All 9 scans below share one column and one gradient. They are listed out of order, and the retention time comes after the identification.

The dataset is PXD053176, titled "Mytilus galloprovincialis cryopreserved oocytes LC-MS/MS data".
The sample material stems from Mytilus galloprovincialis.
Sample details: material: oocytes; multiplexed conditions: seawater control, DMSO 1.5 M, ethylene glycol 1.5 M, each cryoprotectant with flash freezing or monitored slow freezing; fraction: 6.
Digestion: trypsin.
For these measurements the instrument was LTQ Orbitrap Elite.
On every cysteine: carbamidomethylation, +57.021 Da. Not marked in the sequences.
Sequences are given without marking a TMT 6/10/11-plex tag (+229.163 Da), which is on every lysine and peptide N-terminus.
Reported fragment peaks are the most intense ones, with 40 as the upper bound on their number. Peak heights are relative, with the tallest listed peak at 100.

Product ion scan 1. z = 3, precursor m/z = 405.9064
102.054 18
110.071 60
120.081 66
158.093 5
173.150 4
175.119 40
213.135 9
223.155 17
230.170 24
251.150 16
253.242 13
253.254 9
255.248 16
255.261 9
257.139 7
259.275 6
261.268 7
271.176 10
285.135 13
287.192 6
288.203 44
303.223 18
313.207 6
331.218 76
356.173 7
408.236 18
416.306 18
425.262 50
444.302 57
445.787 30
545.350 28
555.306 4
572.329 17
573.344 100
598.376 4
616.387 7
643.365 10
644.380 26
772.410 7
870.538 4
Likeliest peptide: TLEAFHLR
Reliability: confident
Other contenders: none found
Identified fragments:
175.119	y1
288.203	y2
425.262	y3
213.135	y3^2
572.329	y4
643.365	y5
772.410	y6
331.218	b1
444.302	b2
573.344	b3
644.380	b4
158.093	y1-NH3
271.176	y2-NH3
408.236	y3-NH3
555.306	y4-NH3
303.223	a1
416.306	a2
545.350	a3
616.387	a4
223.155	internal-HL-CO
251.150	internal-HL
257.139	internal-FH-CO
285.135	internal-FH
356.173	internal-AFH
102.054	imm. E
110.071	imm. H
120.081	imm. F
230.170	whole tag
tR = 97.1 min

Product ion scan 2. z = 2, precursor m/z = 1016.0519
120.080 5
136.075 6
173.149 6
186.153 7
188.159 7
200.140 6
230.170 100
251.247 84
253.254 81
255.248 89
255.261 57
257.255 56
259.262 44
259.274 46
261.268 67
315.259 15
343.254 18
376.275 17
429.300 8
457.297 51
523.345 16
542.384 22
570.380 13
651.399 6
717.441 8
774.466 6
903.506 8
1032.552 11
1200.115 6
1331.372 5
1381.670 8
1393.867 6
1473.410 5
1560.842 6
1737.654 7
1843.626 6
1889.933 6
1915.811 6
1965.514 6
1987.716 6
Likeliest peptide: LNIFGEEANYQFK
Reliability: confident
Other contenders: none found
Identified fragments:
376.275	y1
523.345	y2
651.399	y3
343.254	b1
457.297	b2
570.380	b3
717.441	b4
774.466	b5
903.506	b6
1032.552	b7
315.259	a1
429.300	a2
542.384	a3
120.080	imm. F
136.075	imm. Y
230.170	whole tag
tR = 156.8 min

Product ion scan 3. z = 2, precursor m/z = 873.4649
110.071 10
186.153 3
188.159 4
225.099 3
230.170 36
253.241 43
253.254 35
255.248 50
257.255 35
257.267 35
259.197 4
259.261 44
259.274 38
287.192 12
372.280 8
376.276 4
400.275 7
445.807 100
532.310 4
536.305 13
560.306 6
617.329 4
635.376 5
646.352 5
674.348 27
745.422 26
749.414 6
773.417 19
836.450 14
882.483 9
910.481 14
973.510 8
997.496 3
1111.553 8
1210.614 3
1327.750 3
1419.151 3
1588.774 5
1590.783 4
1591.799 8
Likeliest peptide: GLCGGVHSNVCK
Reliability: confident
Other contenders: none found
Identified fragments:
376.276	y1
536.305	y2
635.376	y3
749.414	y4
836.450	y5
973.510	y6
287.192	b1
400.275	b2
560.306	b3
617.329	b4
674.348	b5
773.417	b6
910.481	b7
997.496	b8
1111.553	b9
1210.614	b10
259.197	a1
372.280	a2
532.310	a3
646.352	a5
745.422	a6
882.483	a7
110.071	imm. H
230.170	whole tag
tR = 66.9 min

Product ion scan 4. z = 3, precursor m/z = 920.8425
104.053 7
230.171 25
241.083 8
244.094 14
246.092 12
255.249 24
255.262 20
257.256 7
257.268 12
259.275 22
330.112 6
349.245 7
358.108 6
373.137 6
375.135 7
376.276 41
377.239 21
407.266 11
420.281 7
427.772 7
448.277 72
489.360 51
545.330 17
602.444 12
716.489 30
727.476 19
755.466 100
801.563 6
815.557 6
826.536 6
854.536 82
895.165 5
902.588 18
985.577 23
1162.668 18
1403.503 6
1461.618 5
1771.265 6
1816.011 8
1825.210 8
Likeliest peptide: FAPPLVMNEEQLMESVNIIK
Reliability: confident
Other contenders: none found
Identified fragments:
376.276	y1
489.360	y2
602.444	y3
716.489	y4
815.557	y5
902.588	y6
1162.668	y8
377.239	b1
448.277	b2
545.330	b3
755.466	b5
854.536	b6
985.577	b7
349.245	a1
420.281	a2
727.476	a5
826.536	a6
244.094	internal-NE
246.092	internal-MN
373.137	internal-NEE
375.135	internal-MNE
407.266	internal-PPLV
104.053	imm. M
230.171	whole tag
tR = 202.9 min

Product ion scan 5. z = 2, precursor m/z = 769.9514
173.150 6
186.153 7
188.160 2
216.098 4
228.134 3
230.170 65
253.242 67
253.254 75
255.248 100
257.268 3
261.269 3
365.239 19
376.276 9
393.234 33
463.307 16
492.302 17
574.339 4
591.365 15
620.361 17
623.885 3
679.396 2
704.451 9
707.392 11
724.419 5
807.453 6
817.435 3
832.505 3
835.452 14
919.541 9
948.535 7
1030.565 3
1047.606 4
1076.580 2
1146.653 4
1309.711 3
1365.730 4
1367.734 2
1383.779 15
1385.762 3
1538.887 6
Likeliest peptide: YVQSQLQSK
Reliability: confident
Other contenders: none found
Identified fragments:
376.276	y1
463.307	y2
591.365	y3
704.451	y4
832.505	y5
919.541	y6
1047.606	y7
393.234	b1
492.302	b2
620.361	b3
707.392	b4
835.452	b5
948.535	b6
574.339	y3-NH3
1030.565	y7-NH3
817.435	b5-H2O
365.239	a1
679.396	a4
807.453	a5
1538.887	prec
230.170	whole tag
tR = 84.7 min

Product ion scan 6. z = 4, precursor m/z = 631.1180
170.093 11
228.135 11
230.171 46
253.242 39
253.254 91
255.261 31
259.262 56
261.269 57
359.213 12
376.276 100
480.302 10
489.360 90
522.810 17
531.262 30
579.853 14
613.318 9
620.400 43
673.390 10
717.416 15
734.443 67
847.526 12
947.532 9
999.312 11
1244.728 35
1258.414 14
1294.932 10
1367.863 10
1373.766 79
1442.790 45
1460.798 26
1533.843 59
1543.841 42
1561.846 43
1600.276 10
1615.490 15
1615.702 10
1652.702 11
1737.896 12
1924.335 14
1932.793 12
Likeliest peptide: EGDKVGLSESTLLNMLK
Reliability: confident
Other contenders: none found
Identified fragments:
376.276	y1
489.360	y2
620.400	y3
734.443	y4
847.526	y5
359.213	b1
531.262	b3
522.810	b6^2
1244.728	b8
1373.766	b9
1460.798	b10
1561.846	b11
717.416	y4-NH3
1442.790	b10-H2O
1543.841	b11-H2O
1533.843	a11
228.135	internal-LN
230.171	whole tag
tR = 159.7 min

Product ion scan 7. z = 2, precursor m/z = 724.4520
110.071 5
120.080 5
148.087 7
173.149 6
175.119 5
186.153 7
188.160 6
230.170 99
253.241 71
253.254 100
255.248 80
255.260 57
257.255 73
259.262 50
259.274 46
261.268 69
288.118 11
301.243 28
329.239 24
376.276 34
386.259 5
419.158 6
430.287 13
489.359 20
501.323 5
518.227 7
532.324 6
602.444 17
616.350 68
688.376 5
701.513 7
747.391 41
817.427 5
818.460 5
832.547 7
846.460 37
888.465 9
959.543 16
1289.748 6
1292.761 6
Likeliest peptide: VTADMVIIK
Reliability: confident
Other contenders: none found
Identified fragments:
376.276	y1
489.359	y2
602.444	y3
701.513	y4
832.547	y5
329.239	b1
430.287	b2
501.323	b3
616.350	b4
747.391	b5
846.460	b6
959.543	b7
301.243	a1
818.460	a6
288.118	internal-TAD
419.158	internal-TADM
230.170	whole tag
tR = 130.1 min

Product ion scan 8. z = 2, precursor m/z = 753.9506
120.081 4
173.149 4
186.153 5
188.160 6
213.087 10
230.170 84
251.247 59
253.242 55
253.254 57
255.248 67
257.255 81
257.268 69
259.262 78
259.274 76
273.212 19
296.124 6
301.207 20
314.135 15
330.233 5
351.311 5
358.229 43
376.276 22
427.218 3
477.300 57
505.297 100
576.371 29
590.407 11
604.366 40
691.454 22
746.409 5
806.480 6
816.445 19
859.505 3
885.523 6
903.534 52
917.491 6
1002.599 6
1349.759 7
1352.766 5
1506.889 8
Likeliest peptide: AGFVPDTLTK
Reliability: confident
Other contenders: none found
Identified fragments:
376.276	y1
590.407	y3
691.454	y4
806.480	y5
903.534	y6
1002.599	y7
301.207	b1
358.229	b2
505.297	b3
604.366	b4
816.445	b6
917.491	b7
885.523	y6-H2O
273.212	a1
330.233	a2
477.300	a3
576.371	a4
1506.889	prec
296.124	internal-PDT-H2O
314.135	internal-PDT
427.218	internal-PDTL
120.081	imm. F
230.170	whole tag
tR = 119.8 min

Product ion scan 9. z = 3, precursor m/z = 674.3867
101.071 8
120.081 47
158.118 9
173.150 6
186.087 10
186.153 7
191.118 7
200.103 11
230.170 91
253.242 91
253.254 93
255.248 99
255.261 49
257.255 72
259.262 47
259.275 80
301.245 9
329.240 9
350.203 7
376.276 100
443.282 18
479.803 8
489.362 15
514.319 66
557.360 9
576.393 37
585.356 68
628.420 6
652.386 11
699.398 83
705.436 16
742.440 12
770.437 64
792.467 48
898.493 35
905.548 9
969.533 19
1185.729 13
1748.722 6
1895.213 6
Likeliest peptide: VNAANAQAFLSESIK
Reliability: confident
Other contenders: none found
Identified fragments:
376.276	y1
489.362	y2
576.393	y3
705.436	y4
792.467	y5
905.548	y6
329.240	b1
443.282	b2
514.319	b3
585.356	b4
699.398	b5
770.437	b6
898.493	b7
969.533	b8
301.245	a1
557.360	a4
742.440	a6
186.087	internal-NA
200.103	internal-AQ
101.071	imm. Q
120.081	imm. F
230.170	whole tag
tR = 142.0 min